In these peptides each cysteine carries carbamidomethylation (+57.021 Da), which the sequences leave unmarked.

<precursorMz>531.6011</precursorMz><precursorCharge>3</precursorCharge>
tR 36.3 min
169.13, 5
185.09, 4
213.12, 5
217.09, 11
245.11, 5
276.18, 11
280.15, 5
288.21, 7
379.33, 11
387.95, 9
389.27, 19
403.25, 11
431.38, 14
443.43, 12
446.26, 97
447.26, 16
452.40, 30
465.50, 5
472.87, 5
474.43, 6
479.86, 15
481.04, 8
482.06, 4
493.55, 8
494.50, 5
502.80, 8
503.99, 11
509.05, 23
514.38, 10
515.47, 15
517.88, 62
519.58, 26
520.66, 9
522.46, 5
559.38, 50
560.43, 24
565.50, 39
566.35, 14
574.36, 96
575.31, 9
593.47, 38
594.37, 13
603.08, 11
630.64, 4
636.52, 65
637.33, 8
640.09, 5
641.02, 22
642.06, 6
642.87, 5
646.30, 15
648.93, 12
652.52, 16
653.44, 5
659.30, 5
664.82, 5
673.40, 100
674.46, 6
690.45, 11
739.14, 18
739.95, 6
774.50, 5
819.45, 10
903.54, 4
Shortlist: {"QRETMQEMLGLTR": "firm"}
Mods: none; Molecular formula: C64H113N21O22S2; Theoretical neutral mass: 1591.7810 Da; Error: +0.3 ppm; Bond coverage: 7 of 12; Measured neutral mass: 1591.781 Da
Fragment matches: 276.18 -> y2, 280.15 -> y5^2+, 387.95 -> b6^2+, 389.27 -> y3, 443.43 -> b7-18^2+, 446.26 -> y4, 447.26 -> y4 isotope, 452.40 -> b7^2+, 474.43 -> y8^2+, 517.88 -> b8^2+, 559.38 -> y5, 560.43 -> y5 isotope, 565.50 -> b9-18^2+, 574.36 -> b9^2+, 603.08 -> b10^2+, 646.30 -> b5, 659.30 -> b11^2+, 673.40 -> y6-17, 674.46 -> y6-17 isotope, 690.45 -> y6, 774.50 -> b6, 819.45 -> y7, 903.54 -> b7

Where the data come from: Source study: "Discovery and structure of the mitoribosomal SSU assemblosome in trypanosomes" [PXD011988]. Sample organism: Trypanosoma brucei brucei TREU927. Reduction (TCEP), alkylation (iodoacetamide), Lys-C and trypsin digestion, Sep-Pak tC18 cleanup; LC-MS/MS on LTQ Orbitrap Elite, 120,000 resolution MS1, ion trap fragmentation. Conditions of this sample: strain: TREU927; material: affinity-purified mitoribosomal small subunit assembly intermediate. The protein sample was treated with trypsin for digestion. Run on LTQ Orbitrap Elite. The fragment scans are low resolution (about ±0.5 m/z).